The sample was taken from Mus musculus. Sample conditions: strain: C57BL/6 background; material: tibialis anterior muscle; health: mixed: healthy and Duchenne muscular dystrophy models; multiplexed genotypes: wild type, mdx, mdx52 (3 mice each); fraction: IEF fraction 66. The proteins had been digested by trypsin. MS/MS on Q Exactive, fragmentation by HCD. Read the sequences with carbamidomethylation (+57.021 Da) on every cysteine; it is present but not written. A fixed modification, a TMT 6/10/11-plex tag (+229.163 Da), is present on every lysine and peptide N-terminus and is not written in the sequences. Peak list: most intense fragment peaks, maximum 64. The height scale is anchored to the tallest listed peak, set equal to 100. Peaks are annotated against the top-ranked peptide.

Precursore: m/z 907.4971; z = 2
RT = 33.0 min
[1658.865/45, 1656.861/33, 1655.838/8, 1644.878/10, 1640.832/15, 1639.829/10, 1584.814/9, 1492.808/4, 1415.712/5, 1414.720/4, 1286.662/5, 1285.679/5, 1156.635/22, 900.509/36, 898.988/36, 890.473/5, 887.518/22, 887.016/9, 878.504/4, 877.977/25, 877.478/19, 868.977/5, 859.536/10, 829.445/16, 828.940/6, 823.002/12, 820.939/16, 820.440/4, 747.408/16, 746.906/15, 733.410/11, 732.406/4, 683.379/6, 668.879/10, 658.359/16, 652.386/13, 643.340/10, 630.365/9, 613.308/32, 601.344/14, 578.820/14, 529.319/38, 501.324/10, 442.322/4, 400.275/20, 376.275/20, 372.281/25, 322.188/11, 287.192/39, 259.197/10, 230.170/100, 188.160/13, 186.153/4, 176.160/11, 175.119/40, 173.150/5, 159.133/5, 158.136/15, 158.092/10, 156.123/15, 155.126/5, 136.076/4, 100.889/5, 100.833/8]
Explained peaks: 230.170 = cleaved tag, 175.119 = y(1), 287.192 = b(1), 529.319 = b(3), 898.988 = precursor-NH3++, 613.308 = y(4), 372.281 = a(2), 1156.635 = y(7), 400.275 = b(2), 658.359 = b(4), 747.408 = b(9)++ M+1, 746.906 = b(9)++, 601.344 = b(7)++, 578.820 = y(7)++, 322.188 = y(2), 501.324 = a(3), 158.092 = y(1)-NH3, 643.340 = y(8)++, 259.197 = a(1), 630.365 = a(4), 1285.679 = y(8), 1415.712 = y(9) M+1, 136.076 = imm. Y, 1414.720 = y(9), 820.440 = b(10)++, 1492.808 = b(9)
Call: GLEEGKEYQFR
Posterior probability: 99%
Lower-ranked matches: none
Mods: only the fixed ones
Precursor mass error: +1.1 ppm
Matched intensity: 52%
Bonds covered: 7 of 10
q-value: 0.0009
Protein match: Titin (Ttn, A2ASS6)